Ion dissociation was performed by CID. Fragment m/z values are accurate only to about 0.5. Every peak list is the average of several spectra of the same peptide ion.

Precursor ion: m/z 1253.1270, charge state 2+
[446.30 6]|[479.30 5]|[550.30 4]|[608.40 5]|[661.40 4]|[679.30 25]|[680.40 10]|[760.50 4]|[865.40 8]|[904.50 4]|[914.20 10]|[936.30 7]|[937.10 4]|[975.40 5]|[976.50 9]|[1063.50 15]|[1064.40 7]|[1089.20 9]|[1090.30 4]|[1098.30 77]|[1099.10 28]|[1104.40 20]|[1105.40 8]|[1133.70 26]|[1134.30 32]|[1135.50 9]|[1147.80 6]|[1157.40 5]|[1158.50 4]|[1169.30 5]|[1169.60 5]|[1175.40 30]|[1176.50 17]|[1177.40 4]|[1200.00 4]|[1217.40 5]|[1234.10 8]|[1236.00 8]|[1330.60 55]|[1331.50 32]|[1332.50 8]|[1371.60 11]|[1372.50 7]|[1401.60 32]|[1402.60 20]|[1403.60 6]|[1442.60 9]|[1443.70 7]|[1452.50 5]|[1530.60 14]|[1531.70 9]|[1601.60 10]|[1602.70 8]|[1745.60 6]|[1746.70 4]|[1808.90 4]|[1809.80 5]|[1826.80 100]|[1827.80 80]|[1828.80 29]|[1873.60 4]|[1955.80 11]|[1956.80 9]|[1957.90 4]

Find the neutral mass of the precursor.
It comes to 2504.239 Da, via (m/z − 1.00728) × 2.

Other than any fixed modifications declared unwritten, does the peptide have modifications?
Negative.

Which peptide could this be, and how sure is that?
APAAPAAEPQAEAPVASSEQSVAVKE (99%)

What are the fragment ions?
446.30 is y4, 479.30 is b6, 550.30 is b7, 679.30 is b8, 680.40 is b8 M+1, 760.50 is y7, 865.40 is y17(2+), 904.50 is b10, 914.20 is y18(2+), 975.40 is b11, 976.50 is y9, 1063.50 is y10, 1064.40 is y10 M+1, 1089.20 is y22-18(2+), 1098.30 is y22(2+), 1104.40 is b12, 1105.40 is b12 M+1, 1133.70 is y23(2+), 1134.30 is y11, 1135.50 is y11 M+1, 1157.40 is b13-18, 1175.40 is b13, 1176.50 is b13 M+1, 1217.40 is y25(2+), 1330.60 is y13, 1331.50 is y13 M+1, 1371.60 is b15, 1372.50 is b15 M+1, 1401.60 is y14, 1402.60 is y14 M+1, 1442.60 is b16, 1443.70 is b16 M+1, 1530.60 is y15, 1531.70 is y15 M+1, 1601.60 is y16, 1602.70 is y16 M+1, 1745.60 is b19, 1746.70 is b19 M+1, 1808.90 is y18-18, 1826.80 is y18, 1827.80 is y18 M+1, 1955.80 is y19, 1956.80 is y19 M+1

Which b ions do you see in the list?
b6, b7, b8, b10, b11, b12, b13, b15, b16 and b19.